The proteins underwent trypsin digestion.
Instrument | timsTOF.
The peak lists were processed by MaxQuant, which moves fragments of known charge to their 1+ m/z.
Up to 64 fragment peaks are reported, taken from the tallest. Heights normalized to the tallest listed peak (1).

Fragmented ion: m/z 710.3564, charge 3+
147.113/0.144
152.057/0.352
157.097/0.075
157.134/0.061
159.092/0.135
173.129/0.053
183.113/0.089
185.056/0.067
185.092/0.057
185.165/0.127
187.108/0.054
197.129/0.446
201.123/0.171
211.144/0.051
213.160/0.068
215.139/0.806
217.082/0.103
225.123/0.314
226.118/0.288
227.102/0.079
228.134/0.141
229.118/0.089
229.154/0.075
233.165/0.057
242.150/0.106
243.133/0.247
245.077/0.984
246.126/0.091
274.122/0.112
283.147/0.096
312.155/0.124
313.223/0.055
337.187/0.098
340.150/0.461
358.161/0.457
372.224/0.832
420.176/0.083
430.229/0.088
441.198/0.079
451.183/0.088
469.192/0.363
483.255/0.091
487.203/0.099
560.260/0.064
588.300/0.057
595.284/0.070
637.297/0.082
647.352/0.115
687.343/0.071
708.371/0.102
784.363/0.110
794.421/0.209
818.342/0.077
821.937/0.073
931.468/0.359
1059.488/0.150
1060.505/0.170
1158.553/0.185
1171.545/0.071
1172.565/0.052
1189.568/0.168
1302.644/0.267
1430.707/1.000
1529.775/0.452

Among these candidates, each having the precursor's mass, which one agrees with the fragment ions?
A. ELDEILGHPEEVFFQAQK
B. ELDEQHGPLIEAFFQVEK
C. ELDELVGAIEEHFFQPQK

C, namely ELDELVGAIEEHFFQPQK.

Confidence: very high
Peak identities:
ion	m/z
y1	147.11
internal VG	157.10
internal LV-CO	185.17
internal LD-CO	201.12
internal LV	213.16
a2	215.14
internal DE-CO	217.08
b2-H2O	225.12
internal QP	226.12
internal VGA	228.13
internal LD	229.12
internal GAI	242.15
b2	243.13
internal DE	245.08
b3-H2O	340.15
b3	358.16
y3	372.22
b4-H2O	469.19
y4-NH3	483.26
b4	487.20
internal HFFQ	560.26
y9++	595.28
y5	647.35
y11++	687.34
y6	794.42
y14++	821.94
y7	931.47
y9-H2O	1171.55
y9	1189.57
y10	1302.64
y12	1430.71
y13	1529.78